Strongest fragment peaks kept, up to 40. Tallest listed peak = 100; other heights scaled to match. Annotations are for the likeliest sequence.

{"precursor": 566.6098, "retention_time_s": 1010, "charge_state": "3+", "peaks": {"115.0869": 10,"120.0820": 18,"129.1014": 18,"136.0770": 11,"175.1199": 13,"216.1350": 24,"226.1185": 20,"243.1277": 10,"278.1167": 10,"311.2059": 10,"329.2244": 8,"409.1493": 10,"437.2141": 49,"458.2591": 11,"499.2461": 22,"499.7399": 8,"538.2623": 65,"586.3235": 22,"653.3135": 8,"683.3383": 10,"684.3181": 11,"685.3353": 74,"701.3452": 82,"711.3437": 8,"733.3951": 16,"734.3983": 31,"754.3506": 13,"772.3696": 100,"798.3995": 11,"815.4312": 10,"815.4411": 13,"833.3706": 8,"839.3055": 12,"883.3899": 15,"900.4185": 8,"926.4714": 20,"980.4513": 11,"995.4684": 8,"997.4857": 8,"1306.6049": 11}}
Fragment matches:
y1 +R: 175.1199
y3 +FD: 437.2141
y4 +T: 538.2623
y5 +F: 685.3353
y6 +S: 772.3696
y7 +Q: 900.4185
y8 +P: 997.4857
y8 2+: 499.2461
b2 +SK: 216.1350
b3 +L: 329.2244
b4 +E: 458.2591
b5 +Q: 586.3235
b6 +D: 701.3452
b7 +P: 798.3995
b8 +Q: 926.4714
y6-H2O: 754.3506
y7-NH3: 883.3899
y8-NH3: 980.4513
b3-H2O: 311.2059
b6-H2O: 683.3383
b6-NH3: 684.3181
b9-H2O: 995.4684
internal-PQ: 226.1185
immonium F: 120.0820
Best candidate: SKLEQDPQSFTFDR [very high, 99%]
Modifications: none
Monoisotopic mass: 1696.8057 Da
Error: +1.1 ppm
Share of listed intensity explained: 77%
Bond coverage: 11 of 13
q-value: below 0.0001
Measured neutral mass: 1696.808 Da

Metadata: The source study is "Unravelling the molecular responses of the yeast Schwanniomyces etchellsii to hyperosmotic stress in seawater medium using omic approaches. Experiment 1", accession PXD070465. Sample conditions: organism: Schwanniomyces etchellsii; strain: CECT 11406; material: yeast cells. enzyme=trypsin. Acquired on TripleTOF 6600+.